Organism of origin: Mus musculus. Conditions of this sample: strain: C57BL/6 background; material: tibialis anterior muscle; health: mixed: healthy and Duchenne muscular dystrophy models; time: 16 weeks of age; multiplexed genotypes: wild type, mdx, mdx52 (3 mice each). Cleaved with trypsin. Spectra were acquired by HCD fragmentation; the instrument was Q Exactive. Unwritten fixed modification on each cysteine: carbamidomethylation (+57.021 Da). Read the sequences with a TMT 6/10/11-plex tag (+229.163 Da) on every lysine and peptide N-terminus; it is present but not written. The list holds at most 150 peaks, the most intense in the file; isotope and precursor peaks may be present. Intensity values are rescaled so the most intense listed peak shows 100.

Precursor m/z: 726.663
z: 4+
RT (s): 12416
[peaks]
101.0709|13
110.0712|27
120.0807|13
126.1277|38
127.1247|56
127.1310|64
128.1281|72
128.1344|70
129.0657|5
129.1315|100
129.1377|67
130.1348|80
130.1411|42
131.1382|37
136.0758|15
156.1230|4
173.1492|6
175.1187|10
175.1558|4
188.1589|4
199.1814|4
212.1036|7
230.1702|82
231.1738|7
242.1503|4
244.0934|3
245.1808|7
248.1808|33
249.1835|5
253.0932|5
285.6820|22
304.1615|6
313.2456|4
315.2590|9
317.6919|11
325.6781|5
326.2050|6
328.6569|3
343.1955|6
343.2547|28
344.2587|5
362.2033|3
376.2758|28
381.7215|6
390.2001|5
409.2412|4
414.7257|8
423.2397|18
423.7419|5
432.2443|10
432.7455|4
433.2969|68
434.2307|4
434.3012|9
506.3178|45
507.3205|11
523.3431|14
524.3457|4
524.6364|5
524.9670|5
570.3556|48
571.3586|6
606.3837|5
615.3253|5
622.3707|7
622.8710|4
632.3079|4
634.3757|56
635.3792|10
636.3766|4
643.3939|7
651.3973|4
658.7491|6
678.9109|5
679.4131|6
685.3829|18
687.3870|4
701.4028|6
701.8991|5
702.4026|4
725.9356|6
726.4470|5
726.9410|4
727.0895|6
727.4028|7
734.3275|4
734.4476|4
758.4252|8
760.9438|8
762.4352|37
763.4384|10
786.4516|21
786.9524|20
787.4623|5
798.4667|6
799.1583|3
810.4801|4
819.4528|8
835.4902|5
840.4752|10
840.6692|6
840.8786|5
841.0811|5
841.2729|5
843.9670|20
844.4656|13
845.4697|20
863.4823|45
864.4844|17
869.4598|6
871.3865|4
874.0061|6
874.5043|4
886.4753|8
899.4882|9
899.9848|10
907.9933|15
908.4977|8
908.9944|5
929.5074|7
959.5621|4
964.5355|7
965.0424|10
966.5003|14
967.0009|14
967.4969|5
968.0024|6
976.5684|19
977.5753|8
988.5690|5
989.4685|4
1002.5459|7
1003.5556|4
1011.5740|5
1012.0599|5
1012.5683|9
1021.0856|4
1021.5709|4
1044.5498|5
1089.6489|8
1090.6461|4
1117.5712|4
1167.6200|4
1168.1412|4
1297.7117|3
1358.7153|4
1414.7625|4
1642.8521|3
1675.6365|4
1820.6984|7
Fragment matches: y1 +K 376.28, y2 +G 433.30, y3 +H 570.36, y3^2 285.68, y4 +D 685.38, y4^2 343.20, y5 +L 798.47, y6 +M 929.51, y8^2 +KD 701.40, y10^2 +GL 786.45, y10^3 524.64, y11^2 +D 843.97, y12^2 +Q 907.99, y13^2 +L 964.54, y14^2 +L 1021.09, b1 +L 343.25, b2 +Y 506.32, b3 +Q 634.38, b4 +Q 762.44, b5 +T 863.48, b6 +L 976.57, b7 +L 1089.65, y12-17^2 899.49, y14-17^2 1012.57, b5-18 845.47, a1 315.26, a3 606.38, a4 734.45, a5 835.49, internal LQ 242.15, internal QD 244.09, internal DH 253.09, internal DGLK 643.39, imm(Q) 101.07, imm(H) 110.07, imm(Y) 136.08, cleaved tag 230.17, reporter 126.13, reporter 127.12, reporter 127.13, reporter 128.13, reporter 128.13, reporter 129.13, reporter 129.14, reporter 130.13, reporter 130.14, reporter 131.14, cleaved tag iso1 231.17, b1 iso1 344.26, y2 iso1 434.30, b2 iso1 507.32, y10^3 iso1 524.97, y3 iso1 571.36, b3 iso1 635.38, b3 iso2 636.38, y8^2 iso1 701.90, y8^2 iso2 702.40, b4 iso1 763.44, y10^2 iso1 786.95, y10^2 iso2 787.46, y11^2 iso1 844.47, b5 iso1 864.48, y12-17^2 iso1 899.98, y12^2 iso1 908.50, y12^2 iso2 908.99, y13^2 iso1 965.04, b6 iso1 977.58, y14^2 iso1 1021.57, b7 iso1 1090.65
Best hit: LYQQTLLQDGLKDMLDHGK
Confidence in the match: 99%
Alternatives: none in contention
Modifications: only the fixed ones
Chemical formula: C121[13C]12H218N29[15N]3O37S
Monoisotopic mass: 2902.6195 Da
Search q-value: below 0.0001
Protein: Kelch-like protein 40 (Klhl40, Q9D783)
Residues: 13-31
Protein's organism: Mus musculus